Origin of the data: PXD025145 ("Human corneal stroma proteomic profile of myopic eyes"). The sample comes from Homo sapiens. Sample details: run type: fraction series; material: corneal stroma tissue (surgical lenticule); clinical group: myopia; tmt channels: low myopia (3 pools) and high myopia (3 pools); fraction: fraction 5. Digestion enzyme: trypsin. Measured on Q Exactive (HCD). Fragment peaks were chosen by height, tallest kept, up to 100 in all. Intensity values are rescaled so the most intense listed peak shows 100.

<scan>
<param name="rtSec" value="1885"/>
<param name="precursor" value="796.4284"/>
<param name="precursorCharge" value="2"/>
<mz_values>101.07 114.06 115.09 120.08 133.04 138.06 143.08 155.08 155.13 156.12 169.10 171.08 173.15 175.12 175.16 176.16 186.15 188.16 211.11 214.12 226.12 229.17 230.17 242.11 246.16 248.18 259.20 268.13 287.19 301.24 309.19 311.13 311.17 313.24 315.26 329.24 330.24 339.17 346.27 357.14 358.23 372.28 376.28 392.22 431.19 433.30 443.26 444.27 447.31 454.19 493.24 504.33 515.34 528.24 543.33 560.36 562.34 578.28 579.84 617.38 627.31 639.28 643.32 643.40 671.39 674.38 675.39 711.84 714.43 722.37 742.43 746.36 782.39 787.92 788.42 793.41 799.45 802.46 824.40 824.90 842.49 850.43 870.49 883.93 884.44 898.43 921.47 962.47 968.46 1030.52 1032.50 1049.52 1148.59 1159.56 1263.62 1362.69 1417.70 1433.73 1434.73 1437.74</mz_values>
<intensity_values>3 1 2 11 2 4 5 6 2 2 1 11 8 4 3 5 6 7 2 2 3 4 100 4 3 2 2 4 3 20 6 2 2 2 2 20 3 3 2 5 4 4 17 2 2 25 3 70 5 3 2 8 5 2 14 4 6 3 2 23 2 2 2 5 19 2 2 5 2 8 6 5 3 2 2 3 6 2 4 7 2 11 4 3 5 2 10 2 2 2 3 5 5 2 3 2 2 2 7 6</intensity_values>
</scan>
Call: (+229.16)-VDVQAGAC(+57.02)EGK(+229.16) [0.99]
Elemental formula: C61[13C]8H116N16[15N]2O22S; Share of listed intensity explained: 59%; Measured neutral mass: 1590.842 Da; Order not fixed by the main ion series: none
Assignments:
- whole tag, 230.17
- b2+, 444.27
- y2+, 433.30
- a1+, 301.24
- b1+, 329.24
- b4+, 671.39
- y1+, 376.28
- b3+, 543.33
- y6+, 850.43
- y7+, 921.47
- y4+, 722.37
- b5+, 742.43
- y3+, 562.34
- b6+, 799.45
- y9+, 1148.59
- a4+, 643.40
- a3+, 515.34
- y8+, 1049.52
- b7+, 870.49
- y8-NH3+, 1032.50
- y5+, 793.41
- imm Q, 101.07
- y10+, 1263.62
- parent-NH3++ isotope, 788.42
- parent-NH3++, 787.92
- b9+, 1159.56
- a5+, 714.43
- b8+, 1030.52
- imm C(cam), 133.04
- a7+, 842.49